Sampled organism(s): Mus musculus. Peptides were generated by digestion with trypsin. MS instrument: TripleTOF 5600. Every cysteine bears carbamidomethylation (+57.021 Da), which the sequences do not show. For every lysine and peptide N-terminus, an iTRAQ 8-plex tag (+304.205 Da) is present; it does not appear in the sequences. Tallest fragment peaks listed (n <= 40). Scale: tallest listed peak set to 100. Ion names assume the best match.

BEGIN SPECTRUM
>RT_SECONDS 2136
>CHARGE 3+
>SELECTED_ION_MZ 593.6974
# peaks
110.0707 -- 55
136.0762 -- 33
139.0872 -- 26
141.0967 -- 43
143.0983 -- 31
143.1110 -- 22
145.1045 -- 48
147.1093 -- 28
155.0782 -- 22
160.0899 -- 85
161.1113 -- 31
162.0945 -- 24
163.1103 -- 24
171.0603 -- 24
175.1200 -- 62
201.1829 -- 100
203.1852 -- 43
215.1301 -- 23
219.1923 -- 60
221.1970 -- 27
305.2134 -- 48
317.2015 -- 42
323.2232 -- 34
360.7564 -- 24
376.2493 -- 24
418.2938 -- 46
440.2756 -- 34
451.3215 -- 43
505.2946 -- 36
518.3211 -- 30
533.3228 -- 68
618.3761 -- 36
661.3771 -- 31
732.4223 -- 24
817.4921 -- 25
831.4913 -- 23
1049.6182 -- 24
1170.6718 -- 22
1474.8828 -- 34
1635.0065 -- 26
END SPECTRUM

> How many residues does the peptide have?
The peptide is 10 residues long.

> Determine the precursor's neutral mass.
1778.070 Da; that is (m/z − 1.00728) times 3.

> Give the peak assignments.
175.1200 = y1, 360.7564 = y3^2, 418.2938 = b1, 533.3228 = b2, 661.3771 = b3, 732.4223 = b4, 831.4913 = b5, 305.2134 = tag ion

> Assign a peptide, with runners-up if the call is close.
LDQAVLDLKR (0.99)

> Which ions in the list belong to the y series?
y1 and y3.